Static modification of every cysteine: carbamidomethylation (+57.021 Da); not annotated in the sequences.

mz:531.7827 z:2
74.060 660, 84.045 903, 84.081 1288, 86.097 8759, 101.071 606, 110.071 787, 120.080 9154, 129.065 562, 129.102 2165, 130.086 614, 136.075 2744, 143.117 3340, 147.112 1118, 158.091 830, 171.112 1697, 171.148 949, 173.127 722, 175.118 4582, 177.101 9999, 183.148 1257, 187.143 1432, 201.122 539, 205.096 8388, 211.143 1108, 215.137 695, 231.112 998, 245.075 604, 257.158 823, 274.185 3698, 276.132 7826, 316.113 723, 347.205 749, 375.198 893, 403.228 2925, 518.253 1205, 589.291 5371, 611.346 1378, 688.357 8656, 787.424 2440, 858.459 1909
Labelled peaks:
m/z 518.253: y4
m/z 589.291: y5 +A
m/z 688.357: y6 +V
m/z 787.424: y7 +V
m/z 858.459: y8 +A
m/z 205.096: b2 +GF
m/z 276.132: b3 +A
m/z 375.198: b4 +V
m/z 129.065: y1-H2O
m/z 177.101: a2
m/z 143.117: int(AV-CO)
m/z 171.112: int(AV)
m/z 84.045: imm(E-H2O)
m/z 86.097: imm(L/I)
m/z 101.071: imm(Q)
m/z 120.080: imm(F)
Proposed sequence: GFAVVAEEIQ (moderate)
Measured neutral mass: 1061.551 Da

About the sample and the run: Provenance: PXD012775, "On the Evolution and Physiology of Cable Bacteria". Species: Candidatus Electronema. Recorded for this sample: material: freshwater sediment enrichment lysate. Proteolysis: trypsin. Instrument of acquisition: Q Exactive. Fragment m/z values are singly charged equivalents where a charge could be assigned, and as recorded otherwise.